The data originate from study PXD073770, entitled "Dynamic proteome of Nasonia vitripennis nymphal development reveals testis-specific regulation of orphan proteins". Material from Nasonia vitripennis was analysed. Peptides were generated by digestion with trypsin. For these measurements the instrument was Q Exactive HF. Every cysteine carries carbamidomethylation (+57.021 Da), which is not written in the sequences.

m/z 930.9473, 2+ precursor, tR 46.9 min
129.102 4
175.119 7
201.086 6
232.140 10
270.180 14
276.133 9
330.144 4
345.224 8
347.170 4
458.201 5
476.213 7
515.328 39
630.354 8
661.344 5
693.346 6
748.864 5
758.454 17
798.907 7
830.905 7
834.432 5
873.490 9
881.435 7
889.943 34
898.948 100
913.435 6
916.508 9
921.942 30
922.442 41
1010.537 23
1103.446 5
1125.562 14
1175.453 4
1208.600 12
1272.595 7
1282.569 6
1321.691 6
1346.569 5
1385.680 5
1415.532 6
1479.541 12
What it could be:
#1 EAFQLM(+15.99)DHDKDGILGR 0.99
Molecular formula: C79H125N23O27S
Precursor mass error: -1.9 ppm
Share of listed intensity explained: 79%
Cleavages seen: 11 of 15
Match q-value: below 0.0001
Precursor neutral mass: 1859.880 Da
Ion assignments: 175.119 y1 | 201.086 b2 | 232.140 y2 | 276.133 internal FQ | 330.144 b3-18 | 345.224 y3 | 347.170 internal AFQ | 458.201 b4-18 | 476.213 b4 | 515.328 y5 | 630.354 y6 | 661.344 y12-64^2+ | 693.346 y12^2+ | 748.864 y13-17^2+ | 758.454 y7 | 798.907 y14-64^2+ | 830.905 y14^2+ | 898.948 precursor-64^2+ | 921.942 precursor-18^2+ | 922.442 precursor-17^2+ | 1010.537 y9 | 1103.446 b9 | 1125.562 y10 | 1208.600 y11-64 | 1272.595 y11 | 1282.569 b11-64 | 1321.691 y12-64 | 1346.569 b11 | 1385.680 y12